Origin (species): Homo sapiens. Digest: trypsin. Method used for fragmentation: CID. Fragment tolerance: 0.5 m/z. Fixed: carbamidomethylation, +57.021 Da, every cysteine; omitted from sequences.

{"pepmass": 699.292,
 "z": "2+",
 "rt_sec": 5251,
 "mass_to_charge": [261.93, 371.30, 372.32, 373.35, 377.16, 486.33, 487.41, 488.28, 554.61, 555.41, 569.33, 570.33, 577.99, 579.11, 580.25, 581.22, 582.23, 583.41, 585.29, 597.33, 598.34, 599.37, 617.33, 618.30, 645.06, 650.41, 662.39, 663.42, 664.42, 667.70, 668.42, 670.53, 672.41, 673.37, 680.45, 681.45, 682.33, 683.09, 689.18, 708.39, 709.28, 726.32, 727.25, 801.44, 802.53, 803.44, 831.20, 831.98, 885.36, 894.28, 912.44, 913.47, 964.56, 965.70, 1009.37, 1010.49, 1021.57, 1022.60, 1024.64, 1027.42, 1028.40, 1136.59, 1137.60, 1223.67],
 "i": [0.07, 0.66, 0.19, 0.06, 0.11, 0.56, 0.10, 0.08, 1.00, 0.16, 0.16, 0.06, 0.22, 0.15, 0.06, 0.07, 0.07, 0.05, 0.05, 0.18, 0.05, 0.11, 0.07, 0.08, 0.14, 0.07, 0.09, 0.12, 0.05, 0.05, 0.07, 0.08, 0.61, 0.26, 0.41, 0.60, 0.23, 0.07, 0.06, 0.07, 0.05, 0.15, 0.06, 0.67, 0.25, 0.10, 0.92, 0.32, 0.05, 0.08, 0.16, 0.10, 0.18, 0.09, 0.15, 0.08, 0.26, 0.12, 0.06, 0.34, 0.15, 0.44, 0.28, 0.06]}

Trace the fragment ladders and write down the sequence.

The precursor sits at m/z 699.292 with charge 2+, so the neutral mass is 1396.569 Da.

y series from the C-terminal end, starting value H2O + H+ (19.018):
y? 371.30: +352.28 = an open gap
y? 486.33: +115.03 = D
y? 672.41: +186.08 = W
y? 801.44: +129.03 = E
y? 964.56: +163.12 = Y
y? 1021.57: +57.01 = G
y? 1136.59: +115.02 = D
Last y -> MH+ (whole peptide): 260.99 = tentatively C(+57.02) + T, or F + N, or M(+15.99) + N, order unknown

Take a proton (1.007) as the start and read the b series from the N-terminus:
b? 377.16: +376.15 = an open gap
b? 597.33: +220.17 = tentatively G + Y, order unknown
b? 726.32: +128.99 = E
b? 912.44: +186.12 = W
b? 1027.42: +114.98 = D
b? 1223.67: +196.25 = tentatively P + V, order unknown
Delta (MH+ - H2O - last b): 155.90 = R

So far the sequence reads [260.99]DGYEWD[196.25]R, with masses in place of the unread parts.

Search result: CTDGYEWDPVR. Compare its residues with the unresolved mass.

C[+57.0215]T weighs 261.078, for the gap of 260.99.
PV weighs 196.121, for the gap of 196.25.
Whole peptide: calculated 1396.572 Da, measured 1396.569.

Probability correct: 0.99
Labelled peaks: y3 371.30, y4 486.33, y5 672.41, y6 801.44, y7 964.56, y8 1021.57, y9 1136.59, b3 377.16, b5 597.33, b6 726.32, b7 912.44, b8 1027.42, b10 1223.67, b6-H2O 708.39, b8-H2O 1009.37, y3 M+1 372.32, y4 M+1 487.41, b5 M+1 598.34, y5 M+1 673.37, b6 M+1 727.25, y6 M+1 802.53, b7 M+1 913.47, y7 M+1 965.70, b8-H2O M+1 1010.49, y8 M+1 1022.60, b8 M+1 1028.40, y9 M+1 1137.60